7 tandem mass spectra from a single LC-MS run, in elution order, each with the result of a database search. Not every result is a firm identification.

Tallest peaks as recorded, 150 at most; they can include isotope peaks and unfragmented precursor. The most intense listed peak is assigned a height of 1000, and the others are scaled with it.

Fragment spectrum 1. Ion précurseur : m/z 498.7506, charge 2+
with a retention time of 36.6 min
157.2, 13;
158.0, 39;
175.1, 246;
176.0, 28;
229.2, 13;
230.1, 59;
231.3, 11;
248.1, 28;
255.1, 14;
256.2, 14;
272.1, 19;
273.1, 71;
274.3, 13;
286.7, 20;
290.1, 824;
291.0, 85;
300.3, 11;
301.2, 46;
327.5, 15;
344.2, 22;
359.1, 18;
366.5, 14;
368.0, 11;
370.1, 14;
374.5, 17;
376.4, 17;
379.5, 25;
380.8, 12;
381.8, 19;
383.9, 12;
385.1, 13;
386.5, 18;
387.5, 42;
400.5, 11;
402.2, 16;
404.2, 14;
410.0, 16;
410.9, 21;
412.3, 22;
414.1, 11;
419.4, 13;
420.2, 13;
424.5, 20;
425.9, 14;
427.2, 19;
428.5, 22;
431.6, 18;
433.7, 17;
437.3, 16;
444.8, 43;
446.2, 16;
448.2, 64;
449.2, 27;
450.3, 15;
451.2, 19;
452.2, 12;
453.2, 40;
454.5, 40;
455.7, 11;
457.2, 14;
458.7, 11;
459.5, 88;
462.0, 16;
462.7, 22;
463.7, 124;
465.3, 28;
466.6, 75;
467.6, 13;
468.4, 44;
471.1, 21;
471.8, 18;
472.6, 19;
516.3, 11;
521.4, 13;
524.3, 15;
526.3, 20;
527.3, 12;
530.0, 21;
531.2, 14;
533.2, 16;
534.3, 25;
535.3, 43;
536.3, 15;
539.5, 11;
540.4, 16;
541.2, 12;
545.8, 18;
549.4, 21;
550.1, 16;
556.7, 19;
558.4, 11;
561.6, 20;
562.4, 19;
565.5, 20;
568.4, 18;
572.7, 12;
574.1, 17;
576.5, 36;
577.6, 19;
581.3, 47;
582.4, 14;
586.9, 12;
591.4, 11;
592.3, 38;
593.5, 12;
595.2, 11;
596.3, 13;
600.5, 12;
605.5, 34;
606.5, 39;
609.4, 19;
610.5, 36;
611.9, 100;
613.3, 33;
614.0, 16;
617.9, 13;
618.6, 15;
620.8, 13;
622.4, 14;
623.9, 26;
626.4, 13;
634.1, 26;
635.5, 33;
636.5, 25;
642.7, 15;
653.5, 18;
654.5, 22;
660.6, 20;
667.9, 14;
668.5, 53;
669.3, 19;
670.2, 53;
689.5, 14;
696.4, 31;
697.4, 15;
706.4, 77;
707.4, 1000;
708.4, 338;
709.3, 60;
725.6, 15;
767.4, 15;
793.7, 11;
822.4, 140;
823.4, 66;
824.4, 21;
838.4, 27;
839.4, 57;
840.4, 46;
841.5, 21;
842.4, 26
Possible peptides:
1) (+229.16)-AFSGDDR: 80%
Annotated peaks: 158.0 = y1-NH3, 175.1 = y1, 290.1 = y2, 301.2 = b1, 448.2 = b2, 535.3 = b3, 536.3 = b3 iso1, 592.3 = b4, 707.4 = b5, 708.4 = b5 iso1, 822.4 = b6, 823.4 = b6 iso1

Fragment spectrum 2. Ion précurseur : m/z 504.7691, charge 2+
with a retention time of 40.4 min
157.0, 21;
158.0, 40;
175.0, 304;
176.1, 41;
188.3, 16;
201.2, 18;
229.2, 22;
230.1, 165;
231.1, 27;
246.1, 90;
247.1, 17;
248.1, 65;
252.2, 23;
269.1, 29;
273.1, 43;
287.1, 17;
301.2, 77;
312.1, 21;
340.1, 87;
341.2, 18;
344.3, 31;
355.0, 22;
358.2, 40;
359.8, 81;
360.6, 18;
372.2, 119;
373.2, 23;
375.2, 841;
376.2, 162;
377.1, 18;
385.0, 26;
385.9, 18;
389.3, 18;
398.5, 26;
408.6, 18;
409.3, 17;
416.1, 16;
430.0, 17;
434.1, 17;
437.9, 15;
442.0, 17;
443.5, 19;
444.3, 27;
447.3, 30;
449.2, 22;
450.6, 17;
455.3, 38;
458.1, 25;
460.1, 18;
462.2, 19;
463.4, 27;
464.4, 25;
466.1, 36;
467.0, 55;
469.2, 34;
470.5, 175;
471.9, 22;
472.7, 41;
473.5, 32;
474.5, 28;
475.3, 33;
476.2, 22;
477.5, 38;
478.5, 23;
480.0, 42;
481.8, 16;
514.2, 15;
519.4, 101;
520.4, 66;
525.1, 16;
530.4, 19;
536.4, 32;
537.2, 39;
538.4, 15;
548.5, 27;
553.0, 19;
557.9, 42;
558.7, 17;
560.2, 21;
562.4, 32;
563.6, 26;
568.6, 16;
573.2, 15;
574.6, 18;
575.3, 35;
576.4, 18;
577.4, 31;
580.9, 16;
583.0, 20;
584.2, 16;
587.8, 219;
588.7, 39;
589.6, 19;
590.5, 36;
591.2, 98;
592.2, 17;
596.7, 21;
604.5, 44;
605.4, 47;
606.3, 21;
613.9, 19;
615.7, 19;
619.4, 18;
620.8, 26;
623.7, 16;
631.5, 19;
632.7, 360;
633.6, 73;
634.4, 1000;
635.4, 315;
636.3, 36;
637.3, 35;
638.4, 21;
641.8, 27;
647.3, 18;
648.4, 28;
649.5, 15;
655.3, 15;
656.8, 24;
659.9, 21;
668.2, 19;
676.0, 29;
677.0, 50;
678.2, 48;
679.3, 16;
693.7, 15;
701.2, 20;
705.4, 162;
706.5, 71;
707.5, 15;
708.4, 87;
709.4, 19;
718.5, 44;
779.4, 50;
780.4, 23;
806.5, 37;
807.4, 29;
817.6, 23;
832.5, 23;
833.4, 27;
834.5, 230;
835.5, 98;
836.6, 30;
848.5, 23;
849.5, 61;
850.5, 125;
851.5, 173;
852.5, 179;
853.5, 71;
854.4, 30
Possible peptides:
1) (+229.16)-AAFDAER: 75%
Annotated peaks: 175.0 = y1, 301.2 = b1, 344.3 = a2, 358.2 = y3-NH3, 372.2 = b2, 373.2 = b2 iso1, 375.2 = y3, 376.2 = y3 iso1, 519.4 = b3, 634.4 = b4, 635.4 = b4 iso1, 705.4 = b5, 706.5 = b5 iso1, 708.4 = y6, 709.4 = y6 iso1, 834.5 = b6, 835.5 = b6 iso1

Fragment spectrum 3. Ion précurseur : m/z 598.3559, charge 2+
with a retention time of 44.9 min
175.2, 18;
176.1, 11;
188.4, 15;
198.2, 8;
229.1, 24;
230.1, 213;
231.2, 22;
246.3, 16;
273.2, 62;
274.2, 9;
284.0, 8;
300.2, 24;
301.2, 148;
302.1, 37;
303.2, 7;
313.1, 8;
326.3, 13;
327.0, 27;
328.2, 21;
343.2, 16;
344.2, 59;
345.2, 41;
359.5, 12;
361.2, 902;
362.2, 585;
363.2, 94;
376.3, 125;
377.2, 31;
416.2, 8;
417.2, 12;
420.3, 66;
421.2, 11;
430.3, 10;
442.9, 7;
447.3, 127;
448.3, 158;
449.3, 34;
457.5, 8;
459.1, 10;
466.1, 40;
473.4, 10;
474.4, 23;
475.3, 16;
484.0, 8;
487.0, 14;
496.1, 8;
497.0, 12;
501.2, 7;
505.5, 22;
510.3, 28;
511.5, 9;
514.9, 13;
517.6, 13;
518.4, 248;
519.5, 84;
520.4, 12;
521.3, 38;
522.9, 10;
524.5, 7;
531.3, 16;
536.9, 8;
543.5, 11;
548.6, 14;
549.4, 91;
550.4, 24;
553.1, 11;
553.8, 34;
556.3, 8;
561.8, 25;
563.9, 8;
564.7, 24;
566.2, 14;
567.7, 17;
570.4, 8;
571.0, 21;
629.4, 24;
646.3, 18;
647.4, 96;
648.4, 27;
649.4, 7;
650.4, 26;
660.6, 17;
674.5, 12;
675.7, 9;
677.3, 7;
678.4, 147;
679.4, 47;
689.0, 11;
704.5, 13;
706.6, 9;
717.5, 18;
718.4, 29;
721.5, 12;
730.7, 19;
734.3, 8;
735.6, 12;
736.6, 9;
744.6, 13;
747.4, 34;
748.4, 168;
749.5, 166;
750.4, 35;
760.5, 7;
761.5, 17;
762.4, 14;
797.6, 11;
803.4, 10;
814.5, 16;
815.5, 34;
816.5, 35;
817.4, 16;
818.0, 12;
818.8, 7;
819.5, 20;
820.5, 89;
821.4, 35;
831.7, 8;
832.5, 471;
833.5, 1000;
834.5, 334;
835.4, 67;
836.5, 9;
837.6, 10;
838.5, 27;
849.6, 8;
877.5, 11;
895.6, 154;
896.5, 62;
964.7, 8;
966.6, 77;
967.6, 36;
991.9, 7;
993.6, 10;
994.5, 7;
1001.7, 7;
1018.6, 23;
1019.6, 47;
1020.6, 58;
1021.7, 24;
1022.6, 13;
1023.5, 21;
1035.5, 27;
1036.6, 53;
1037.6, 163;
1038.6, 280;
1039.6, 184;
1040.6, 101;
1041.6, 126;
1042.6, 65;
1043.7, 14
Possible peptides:
1) (+229.16)-AFTEAAK(+229.16): 95%
Modifications: a TMT 6/10/11-plex tag on the N-terminus and a TMT 6/10/11-plex tag on K7; Molecular formula: C49[13C]8H92N10[15N]2O15; Backbone bonds with an ion: 6 of 6; Residues the ladder does not order: none
Annotated peaks: 273.2 = a1, 301.2 = b1, 376.3 = y1, 377.2 = y1 iso1, 420.3 = a2, 447.3 = y2, 448.3 = b2, 449.3 = b2 iso1, 518.4 = y3, 519.5 = y3 iso1, 549.4 = b3, 550.4 = b3 iso1, 629.4 = y4-H2O, 647.4 = y4, 648.4 = y4 iso1, 650.4 = a4, 678.4 = b4, 679.4 = b4 iso1, 748.4 = y5, 820.5 = b6, 821.4 = b6 iso1, 895.6 = y6, 896.5 = y6 iso1

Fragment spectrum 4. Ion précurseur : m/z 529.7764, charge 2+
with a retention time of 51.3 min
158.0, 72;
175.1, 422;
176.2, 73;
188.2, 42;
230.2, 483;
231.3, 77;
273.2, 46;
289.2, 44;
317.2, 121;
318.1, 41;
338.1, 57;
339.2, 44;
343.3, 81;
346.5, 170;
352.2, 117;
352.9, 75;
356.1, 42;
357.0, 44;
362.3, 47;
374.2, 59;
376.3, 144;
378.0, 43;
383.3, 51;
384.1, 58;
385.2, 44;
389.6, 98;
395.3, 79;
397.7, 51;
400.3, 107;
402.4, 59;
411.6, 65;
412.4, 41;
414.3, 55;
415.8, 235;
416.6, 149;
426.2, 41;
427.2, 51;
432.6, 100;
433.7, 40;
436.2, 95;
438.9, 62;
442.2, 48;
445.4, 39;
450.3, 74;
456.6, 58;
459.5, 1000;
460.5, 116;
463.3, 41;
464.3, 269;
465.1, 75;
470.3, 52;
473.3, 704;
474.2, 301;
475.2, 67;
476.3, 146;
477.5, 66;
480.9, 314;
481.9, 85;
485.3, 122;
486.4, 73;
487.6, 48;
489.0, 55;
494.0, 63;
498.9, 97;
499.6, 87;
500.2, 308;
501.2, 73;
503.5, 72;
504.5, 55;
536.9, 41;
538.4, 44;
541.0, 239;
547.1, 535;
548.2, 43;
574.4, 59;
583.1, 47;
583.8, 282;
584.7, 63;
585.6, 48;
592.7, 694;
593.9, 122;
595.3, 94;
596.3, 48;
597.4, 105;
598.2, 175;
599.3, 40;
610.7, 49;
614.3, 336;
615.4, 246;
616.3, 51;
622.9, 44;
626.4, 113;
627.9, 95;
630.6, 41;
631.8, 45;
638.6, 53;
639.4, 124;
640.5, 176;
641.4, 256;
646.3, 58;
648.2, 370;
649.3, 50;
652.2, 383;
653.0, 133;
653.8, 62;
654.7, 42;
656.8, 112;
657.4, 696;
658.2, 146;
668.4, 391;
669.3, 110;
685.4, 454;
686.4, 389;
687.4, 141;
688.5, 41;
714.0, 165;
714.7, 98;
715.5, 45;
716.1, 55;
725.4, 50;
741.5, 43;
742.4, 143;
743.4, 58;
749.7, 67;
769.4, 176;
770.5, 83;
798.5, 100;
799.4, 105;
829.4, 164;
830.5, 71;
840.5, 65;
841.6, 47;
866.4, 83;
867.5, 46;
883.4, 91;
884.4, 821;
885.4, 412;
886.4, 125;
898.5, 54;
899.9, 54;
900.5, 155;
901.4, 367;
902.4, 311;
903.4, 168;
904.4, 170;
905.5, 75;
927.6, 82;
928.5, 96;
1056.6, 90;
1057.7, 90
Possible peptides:
1) (+229.16)-SFGFTDR: 55%
Annotated peaks: 175.1 = y1, 317.2 = b1, 436.2 = a2, 464.3 = b2, 465.1 = b2 iso1, 595.3 = y5, 596.3 = y5 iso1, 668.4 = b4, 669.3 = b4 iso1, 742.4 = y6, 743.4 = y6 iso1, 769.4 = b5, 770.5 = b5 iso1, 866.4 = b6-H2O, 867.5 = b6-H2O iso1, 884.4 = b6, 885.4 = b6 iso1

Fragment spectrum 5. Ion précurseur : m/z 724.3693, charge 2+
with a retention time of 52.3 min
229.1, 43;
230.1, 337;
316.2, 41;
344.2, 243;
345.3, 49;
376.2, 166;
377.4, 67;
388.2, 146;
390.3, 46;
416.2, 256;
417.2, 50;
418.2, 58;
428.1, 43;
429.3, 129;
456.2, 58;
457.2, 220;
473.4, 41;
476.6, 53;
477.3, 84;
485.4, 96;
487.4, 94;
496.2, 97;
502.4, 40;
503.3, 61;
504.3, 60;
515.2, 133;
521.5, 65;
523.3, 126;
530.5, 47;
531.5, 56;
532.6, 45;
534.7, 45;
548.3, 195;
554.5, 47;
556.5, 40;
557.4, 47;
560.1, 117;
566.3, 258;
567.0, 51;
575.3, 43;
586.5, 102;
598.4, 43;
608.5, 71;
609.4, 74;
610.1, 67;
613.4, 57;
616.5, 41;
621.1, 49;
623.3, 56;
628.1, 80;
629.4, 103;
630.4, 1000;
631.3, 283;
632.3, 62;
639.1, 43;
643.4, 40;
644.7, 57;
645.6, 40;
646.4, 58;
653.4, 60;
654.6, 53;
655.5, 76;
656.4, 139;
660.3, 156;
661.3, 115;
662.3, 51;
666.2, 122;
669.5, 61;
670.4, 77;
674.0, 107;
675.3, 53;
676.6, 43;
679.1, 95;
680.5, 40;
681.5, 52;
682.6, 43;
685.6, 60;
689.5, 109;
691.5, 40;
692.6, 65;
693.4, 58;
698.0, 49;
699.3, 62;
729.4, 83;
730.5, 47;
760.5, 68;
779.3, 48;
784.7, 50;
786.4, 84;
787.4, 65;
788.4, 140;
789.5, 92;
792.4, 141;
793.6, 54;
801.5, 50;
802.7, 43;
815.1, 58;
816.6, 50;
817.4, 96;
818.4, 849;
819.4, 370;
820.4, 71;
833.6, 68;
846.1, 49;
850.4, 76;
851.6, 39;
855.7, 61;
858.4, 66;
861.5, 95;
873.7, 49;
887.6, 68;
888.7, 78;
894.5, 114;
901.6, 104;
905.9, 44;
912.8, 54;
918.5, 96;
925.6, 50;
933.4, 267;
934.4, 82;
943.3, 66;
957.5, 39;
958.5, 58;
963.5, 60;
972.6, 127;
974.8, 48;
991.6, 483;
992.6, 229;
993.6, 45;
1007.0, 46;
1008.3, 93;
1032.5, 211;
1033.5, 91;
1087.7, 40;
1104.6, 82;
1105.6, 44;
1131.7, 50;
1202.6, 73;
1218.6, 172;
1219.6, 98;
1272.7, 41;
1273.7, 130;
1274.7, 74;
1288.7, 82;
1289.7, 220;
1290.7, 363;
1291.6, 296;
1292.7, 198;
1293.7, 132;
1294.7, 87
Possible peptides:
1) (+229.16)-WVDVGC(+57.02)NAAAR: 95%
Modifications: a TMT 6/10/11-plex tag on the N-terminus and carbamidomethylation on C6; Molecular formula: C59[13C]4H99N18[15N]O18S; Backbone bonds with an ion: 7 of 10; Taxon: Pelagomonas calceolata; Residues the ladder does not order: C6-A9
Annotated peaks: 229.1 = y2-NH3, 388.2 = y4 or a1, 416.2 = b1, 417.2 = b1 iso1, 487.4 = a2, 515.2 = b2, 630.4 = b3, 631.3 = b3 iso1, 729.4 = b4, 730.5 = b4 iso1, 786.4 = b5, 818.4 = y8, 819.4 = y8 iso1, 933.4 = y9, 934.4 = y9 iso1, 1032.5 = y10, 1033.5 = y10 iso1, 1202.6 = b9, 1273.7 = b10, 1274.7 = b10 iso1

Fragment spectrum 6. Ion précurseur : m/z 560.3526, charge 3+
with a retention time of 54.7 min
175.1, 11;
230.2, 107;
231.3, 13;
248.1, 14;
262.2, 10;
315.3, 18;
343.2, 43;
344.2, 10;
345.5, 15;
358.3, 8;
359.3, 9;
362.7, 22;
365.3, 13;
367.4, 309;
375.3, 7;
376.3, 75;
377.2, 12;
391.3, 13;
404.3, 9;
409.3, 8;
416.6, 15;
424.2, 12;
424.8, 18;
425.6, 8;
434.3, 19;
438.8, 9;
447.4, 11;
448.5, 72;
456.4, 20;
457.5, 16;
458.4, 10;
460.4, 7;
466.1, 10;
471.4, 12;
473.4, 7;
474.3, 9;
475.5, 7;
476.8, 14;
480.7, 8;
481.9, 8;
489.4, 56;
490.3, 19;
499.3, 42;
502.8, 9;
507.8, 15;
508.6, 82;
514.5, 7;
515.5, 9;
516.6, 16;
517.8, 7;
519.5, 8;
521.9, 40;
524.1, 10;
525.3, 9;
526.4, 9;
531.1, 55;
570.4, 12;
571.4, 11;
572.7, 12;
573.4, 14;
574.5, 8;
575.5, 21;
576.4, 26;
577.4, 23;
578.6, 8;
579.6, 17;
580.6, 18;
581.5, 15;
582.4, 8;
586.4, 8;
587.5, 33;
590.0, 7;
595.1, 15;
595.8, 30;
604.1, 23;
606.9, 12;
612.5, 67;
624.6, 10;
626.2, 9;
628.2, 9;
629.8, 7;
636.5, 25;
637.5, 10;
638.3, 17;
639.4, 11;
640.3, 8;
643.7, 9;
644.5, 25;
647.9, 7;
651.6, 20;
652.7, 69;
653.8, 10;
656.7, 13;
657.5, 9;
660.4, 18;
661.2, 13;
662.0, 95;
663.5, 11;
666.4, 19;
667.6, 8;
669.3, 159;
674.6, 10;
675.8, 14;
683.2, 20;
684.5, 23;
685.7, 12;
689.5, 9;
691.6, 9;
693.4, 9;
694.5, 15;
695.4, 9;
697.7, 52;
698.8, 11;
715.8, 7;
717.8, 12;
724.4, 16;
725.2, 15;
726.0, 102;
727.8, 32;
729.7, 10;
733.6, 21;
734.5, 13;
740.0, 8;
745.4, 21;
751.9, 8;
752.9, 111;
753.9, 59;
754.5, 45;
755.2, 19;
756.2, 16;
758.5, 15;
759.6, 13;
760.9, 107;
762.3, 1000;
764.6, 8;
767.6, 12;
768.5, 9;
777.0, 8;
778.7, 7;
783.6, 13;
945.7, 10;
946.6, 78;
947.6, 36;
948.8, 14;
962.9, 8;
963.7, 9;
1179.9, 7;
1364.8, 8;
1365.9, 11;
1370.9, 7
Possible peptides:
1) (+229.16)-LLNNFDK(+229.16)K(+229.16): 90%
Modifications: a TMT 6/10/11-plex tag on the N-terminus, a TMT 6/10/11-plex tag on K7 and a TMT 6/10/11-plex tag on K8; Molecular formula: C69[13C]12H134N15[15N]3O19; Backbone bonds with an ion: 5 of 7; Residues the ladder does not order: F5-D6
Annotated peaks: 343.2 = b1, 367.4 = y2^2, 376.3 = y1, 377.2 = y1 iso1, 456.4 = b2, 489.4 = y4-H2O^2, 612.5 = y6^2, 652.7 = b7^2, 669.3 = y7^2, 684.5 = b4, 685.7 = b4 iso1, 733.6 = y2, 734.5 = y2 iso1, 946.6 = b6, 947.6 = b6 iso1

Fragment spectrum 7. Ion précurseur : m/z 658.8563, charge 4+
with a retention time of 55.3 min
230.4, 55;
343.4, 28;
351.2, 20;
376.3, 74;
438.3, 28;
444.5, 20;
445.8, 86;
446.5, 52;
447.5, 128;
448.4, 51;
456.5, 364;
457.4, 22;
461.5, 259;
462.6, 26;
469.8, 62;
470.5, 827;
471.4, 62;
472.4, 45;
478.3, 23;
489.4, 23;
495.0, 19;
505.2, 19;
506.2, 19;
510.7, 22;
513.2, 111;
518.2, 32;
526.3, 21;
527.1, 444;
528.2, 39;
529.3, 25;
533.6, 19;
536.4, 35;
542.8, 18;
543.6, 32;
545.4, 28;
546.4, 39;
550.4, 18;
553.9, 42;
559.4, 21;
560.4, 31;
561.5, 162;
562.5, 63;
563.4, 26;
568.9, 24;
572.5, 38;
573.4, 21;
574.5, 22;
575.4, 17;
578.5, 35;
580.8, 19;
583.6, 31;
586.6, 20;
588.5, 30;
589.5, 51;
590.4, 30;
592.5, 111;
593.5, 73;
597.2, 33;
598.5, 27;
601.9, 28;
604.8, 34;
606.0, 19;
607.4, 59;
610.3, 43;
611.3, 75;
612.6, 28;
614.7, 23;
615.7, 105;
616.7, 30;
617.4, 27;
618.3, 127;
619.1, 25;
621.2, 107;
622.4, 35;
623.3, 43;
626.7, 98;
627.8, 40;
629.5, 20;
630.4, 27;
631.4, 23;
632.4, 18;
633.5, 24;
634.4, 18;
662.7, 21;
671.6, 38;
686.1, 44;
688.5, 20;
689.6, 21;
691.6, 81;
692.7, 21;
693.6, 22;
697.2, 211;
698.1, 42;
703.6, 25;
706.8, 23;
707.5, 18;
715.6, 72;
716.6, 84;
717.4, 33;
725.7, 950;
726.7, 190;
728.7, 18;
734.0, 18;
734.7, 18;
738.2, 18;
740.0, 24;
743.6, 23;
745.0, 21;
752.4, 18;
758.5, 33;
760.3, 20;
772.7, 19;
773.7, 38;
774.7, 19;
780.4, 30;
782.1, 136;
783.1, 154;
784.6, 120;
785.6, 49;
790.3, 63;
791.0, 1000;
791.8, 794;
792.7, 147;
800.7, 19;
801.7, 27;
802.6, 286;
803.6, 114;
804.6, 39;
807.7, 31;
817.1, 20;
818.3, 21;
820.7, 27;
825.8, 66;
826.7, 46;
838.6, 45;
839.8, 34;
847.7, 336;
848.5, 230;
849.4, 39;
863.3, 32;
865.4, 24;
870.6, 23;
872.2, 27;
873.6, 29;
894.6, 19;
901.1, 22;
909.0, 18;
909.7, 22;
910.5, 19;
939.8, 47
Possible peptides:
1) (+229.16)-AFLPGSHIMGTGGASEAMVGK(+229.16)R: 95%
Modifications: a TMT 6/10/11-plex tag on the N-terminus and a TMT 6/10/11-plex tag on K21; Molecular formula: C109[13C]8H192N30[15N]2O32S2; Backbone bonds with an ion: 6 of 21; Residues the ladder does not order: A1-L3, P4-H7, T11-E16, A17-R22
Annotated peaks: 445.8 = y6^2, 470.5 = b7^2, 527.1 = b8^2, 561.5 = b3, 562.5 = b3 iso1, 592.5 = b9^2, 621.2 = b10^2, 697.2 = y12^2, 716.6 = y13-H2O^2, 725.7 = y13^2, 782.1 = y14-H2O^2, 784.6 = b6-H2O, 785.6 = b6-H2O iso1, 791.0 = y14^2, 802.6 = b6 or y5-NH3, 847.7 = y15^2

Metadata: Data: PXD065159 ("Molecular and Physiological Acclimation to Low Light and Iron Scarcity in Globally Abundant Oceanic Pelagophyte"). The sample derives from Pelagomonas calceolata. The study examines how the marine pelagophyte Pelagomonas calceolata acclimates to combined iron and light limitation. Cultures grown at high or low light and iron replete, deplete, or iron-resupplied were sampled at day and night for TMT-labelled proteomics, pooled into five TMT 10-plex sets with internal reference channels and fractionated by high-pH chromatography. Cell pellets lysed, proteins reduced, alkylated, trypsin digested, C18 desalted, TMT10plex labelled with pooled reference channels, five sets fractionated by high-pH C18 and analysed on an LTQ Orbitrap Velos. Sample conditions: strain: CCMP1756; material: cells; medium: Aquil synthetic seawater; mixed conditions: iron replete, deplete and resupply at high and low light, day and night, plus pooled reference; fraction: 10. Digestion protease: trypsin. Peptides were fragmented with CID and the spectra were recorded on LTQ Orbitrap Velos. Fragment tolerance: 0.5 m/z.